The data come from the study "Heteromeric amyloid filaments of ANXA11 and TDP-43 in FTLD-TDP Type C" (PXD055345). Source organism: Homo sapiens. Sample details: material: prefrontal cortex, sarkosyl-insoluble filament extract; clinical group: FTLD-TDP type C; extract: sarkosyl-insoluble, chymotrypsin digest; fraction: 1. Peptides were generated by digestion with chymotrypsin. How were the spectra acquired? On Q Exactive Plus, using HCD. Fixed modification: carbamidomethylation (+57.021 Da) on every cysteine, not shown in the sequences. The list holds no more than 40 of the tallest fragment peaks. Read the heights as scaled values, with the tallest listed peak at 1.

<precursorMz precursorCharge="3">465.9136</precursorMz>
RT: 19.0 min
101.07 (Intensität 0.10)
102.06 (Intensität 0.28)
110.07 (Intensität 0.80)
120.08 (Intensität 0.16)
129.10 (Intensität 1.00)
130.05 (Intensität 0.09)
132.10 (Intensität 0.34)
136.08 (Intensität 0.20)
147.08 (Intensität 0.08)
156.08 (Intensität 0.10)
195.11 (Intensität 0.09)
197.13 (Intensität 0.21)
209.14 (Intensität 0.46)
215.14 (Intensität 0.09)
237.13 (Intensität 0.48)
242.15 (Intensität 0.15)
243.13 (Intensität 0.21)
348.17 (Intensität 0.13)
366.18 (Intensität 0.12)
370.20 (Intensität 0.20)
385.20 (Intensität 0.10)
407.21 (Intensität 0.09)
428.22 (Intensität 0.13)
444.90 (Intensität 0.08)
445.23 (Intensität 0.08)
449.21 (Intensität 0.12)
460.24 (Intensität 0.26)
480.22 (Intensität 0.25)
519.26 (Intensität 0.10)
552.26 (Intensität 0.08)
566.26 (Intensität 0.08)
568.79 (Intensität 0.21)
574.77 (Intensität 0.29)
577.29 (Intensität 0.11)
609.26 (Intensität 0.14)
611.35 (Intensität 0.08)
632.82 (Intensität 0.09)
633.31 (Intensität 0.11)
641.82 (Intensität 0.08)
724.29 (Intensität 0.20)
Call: HVENEDKKGVQL (almost certain)
Elemental formula: C59H98N18O21 | Mass error: +2.6 ppm | Bond coverage: 8 of 11 | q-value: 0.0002 | Precursor neutral mass: 1394.719 Da
Interpreted peaks: y1 at 132.10, b2 at 237.13, b3 at 366.18, b4 at 480.22, b5 at 609.26, b6 at 724.29, b9^2+ at 519.26, b10^2+ at 568.79, b11^2+ at 632.82, y2-H2O at 242.15, y2-NH3 at 243.13, b3-H2O at 348.17, a2 at 209.14, p-NH3^3+ at 460.24, immonium Q at 101.07, immonium E at 102.06, immonium H at 110.07